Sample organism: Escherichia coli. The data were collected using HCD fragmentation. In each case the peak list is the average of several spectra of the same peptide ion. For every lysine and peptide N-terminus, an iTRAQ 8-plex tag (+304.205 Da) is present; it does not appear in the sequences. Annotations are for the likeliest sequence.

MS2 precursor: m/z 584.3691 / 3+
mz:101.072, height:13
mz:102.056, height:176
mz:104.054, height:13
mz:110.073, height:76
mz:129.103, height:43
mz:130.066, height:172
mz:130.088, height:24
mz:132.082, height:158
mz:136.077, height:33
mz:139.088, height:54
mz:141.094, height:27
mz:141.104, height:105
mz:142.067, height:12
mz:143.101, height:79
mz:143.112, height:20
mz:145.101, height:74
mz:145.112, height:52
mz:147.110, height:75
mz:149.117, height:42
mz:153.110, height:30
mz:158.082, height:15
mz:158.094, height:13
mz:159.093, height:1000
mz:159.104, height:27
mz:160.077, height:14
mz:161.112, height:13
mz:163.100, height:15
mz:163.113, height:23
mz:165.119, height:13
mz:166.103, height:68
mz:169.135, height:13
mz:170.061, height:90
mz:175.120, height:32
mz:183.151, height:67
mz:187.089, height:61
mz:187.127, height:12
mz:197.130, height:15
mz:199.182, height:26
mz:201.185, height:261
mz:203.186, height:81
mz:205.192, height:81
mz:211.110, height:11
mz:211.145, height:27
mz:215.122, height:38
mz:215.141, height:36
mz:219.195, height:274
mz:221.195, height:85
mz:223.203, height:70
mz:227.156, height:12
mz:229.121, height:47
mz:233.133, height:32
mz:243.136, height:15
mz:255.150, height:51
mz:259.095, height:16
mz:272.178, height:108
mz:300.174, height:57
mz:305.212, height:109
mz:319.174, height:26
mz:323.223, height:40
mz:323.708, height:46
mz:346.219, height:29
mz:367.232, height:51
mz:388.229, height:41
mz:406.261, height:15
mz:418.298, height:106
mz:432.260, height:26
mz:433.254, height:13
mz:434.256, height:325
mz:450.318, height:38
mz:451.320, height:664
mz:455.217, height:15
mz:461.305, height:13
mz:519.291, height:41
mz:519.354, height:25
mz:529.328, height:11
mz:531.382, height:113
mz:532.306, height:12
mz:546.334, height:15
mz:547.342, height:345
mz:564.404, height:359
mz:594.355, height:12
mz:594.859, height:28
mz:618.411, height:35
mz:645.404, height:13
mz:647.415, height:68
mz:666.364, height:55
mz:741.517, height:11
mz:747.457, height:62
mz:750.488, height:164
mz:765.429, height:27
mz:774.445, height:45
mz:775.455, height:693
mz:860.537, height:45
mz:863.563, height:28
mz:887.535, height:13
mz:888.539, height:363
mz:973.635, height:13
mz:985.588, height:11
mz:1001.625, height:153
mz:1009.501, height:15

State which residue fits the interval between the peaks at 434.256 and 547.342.
The gap comes to 113.086. The residue that fits is leucine or isoleucine (L/I), residue mass 113.084.

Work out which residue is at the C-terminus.
That is lysine (K).

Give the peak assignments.
immonium W 159.093 | b4 775.455 | y1 451.320 | b5 888.539 | y2 564.404 | b2 547.342 | b1 434.256 | immonium E 102.056 | y3 750.488 | b6 1001.625 | whole tag 305.212 | internal LW-28 272.178 | a4 747.457 | internal LW 300.174 | y3-17^2 367.232 | internal VE 229.121 | a5 860.537 | internal EL-28 215.141 | a3 618.411 | y4 863.563 | internal EL 243.136 | a1 406.261 | a6 973.635 | b2-18 529.328 | internal VE-18 211.110

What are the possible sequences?
ELVELLWLK - very high, 99%

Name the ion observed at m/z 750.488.
The ion y3 gives the peak at m/z 750.488; it corresponds to the last 3 residues (WLK), charge 1+.

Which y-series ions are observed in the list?
y1, y2, y3 and y4.

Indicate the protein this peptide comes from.
Sulfite reductase [NADPH] flavoprotein alpha-component (cysJ, P38038), residues 289 to 297.

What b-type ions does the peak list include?
b1, b2, b4, b5 and b6.